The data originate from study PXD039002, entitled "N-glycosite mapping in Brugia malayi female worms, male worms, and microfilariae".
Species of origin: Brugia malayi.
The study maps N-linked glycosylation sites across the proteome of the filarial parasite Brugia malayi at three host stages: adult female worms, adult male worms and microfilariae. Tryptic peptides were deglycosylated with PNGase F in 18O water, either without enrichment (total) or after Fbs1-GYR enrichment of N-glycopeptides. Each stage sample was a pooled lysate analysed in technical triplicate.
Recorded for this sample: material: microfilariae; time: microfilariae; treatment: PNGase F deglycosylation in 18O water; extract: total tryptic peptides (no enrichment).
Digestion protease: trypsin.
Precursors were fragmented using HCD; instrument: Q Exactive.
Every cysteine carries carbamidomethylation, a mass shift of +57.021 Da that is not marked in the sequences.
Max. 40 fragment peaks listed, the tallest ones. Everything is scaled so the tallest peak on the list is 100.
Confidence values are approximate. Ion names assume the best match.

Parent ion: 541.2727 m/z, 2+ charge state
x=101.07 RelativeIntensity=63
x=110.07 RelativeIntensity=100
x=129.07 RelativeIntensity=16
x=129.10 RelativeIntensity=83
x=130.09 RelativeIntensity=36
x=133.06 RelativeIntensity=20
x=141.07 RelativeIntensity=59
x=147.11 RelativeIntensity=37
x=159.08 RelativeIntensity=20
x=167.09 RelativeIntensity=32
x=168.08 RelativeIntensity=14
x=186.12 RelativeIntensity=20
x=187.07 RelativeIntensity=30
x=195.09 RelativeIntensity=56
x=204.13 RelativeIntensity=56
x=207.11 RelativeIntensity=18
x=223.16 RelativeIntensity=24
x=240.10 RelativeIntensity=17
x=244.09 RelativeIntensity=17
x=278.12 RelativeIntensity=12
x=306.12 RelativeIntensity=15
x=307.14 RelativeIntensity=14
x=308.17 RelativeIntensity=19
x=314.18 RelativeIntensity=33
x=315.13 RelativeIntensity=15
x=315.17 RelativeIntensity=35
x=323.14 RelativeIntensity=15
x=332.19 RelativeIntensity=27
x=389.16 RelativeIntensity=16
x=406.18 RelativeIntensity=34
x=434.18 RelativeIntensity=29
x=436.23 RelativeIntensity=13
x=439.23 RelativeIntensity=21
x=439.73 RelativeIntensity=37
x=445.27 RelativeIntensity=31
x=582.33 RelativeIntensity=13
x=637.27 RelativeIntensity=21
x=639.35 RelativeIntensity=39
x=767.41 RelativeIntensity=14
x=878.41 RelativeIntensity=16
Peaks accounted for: y1 +K = 147.11 | y2 +G = 204.13 | y3 +Q = 332.19 | y4 +I = 445.27 | y5 +H = 582.33 | y6 +G = 639.35 | y7 +Q = 767.41 | b2 +AD = 187.07 | b3 +Q = 315.13 | b6 +QGH = 637.27 | b8 +IQ = 878.41 | y1-H2O = 129.10 | y1-NH3 = 130.09 | y2-H2O = 186.12 | y3-H2O = 314.18 | y3-NH3 = 315.17 | y8-NH3++ = 439.73 | a2 = 159.08 | int(GH-CO) = 167.09 | int(GH) = 195.09 | int(DQ) = 244.09 | int(GHI) = 308.17 | int(QGH) = 323.14 | int(QGHI) = 436.23 | immonium Q = 101.07 | immonium H = 110.07
Best candidate: ADQQGHIQGK
Confidence: 0.99
Modified residues: none
Elemental formula: C44H72N16O16
Precursor error: -0.3 ppm
Explained intensity: 74%
Precursor neutral mass: 1080.531 Da
Order not fixed by the main ion series: A1-D2